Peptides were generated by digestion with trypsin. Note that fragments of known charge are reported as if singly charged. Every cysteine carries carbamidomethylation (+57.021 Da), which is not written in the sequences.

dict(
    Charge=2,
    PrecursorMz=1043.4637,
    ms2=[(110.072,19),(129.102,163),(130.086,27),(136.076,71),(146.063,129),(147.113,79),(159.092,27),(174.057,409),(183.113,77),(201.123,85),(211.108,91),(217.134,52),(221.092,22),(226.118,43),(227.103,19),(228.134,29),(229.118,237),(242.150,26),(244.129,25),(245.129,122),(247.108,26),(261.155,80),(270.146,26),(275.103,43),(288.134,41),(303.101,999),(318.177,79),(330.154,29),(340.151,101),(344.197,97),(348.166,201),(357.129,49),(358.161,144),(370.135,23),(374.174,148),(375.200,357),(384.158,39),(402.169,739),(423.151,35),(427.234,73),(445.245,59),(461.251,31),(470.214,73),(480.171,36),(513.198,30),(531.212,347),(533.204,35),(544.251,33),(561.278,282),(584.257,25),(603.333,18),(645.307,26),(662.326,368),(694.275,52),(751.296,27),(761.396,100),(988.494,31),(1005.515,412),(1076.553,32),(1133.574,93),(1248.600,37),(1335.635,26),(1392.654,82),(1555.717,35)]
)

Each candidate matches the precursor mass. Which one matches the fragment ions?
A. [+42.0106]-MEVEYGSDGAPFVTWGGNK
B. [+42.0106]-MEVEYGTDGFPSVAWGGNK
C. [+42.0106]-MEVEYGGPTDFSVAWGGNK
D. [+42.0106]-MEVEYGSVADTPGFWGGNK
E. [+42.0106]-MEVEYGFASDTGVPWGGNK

Result: A, [+42.0106]-MEVEYGSDGAPFVTWGGNK. Number of matched b and y ions: 20 for A, 14 for B, 14 for C, 15 for D and 14 for E.

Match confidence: 99%
Ions assigned: {"y1-18": 129.10, "y1-17": 130.09, "Y immonium": 136.08, "a1": 146.06, "y1": 147.11, "W immonium": 159.09, "b1": 174.06, "internal-VT-18": 183.11, "internal-VT": 201.12, "internal-EV-18": 211.11, "internal-PF-28": 217.13, "internal-YG": 221.09, "internal-GAP": 226.12, "internal-EV": 229.12, "y2-17": 244.13, "internal-PF": 245.13, "y2": 261.16, "a2": 275.10, "internal-TW": 288.13, "b2": 303.10, "y3": 318.18, "internal-EVE-18": 340.15, "internal-PFV": 344.20, "internal-EVE": 358.16, "a3": 374.17, "y4": 375.20, "b3-18": 384.16, "b3": 402.17, "internal-YGSD": 423.15, "internal-PFVT": 445.25, "b4-18": 513.20, "b4": 531.21, "y5-17": 544.25, "y5": 561.28, "y6": 662.33, "b5": 694.28, "b6": 751.30, "y7": 761.40, "y9-17": 988.49, "y9": 1005.52, "y10": 1076.55, "y11": 1133.57, "y12": 1248.60, "y13": 1335.64, "y14": 1392.65, "y15": 1555.72}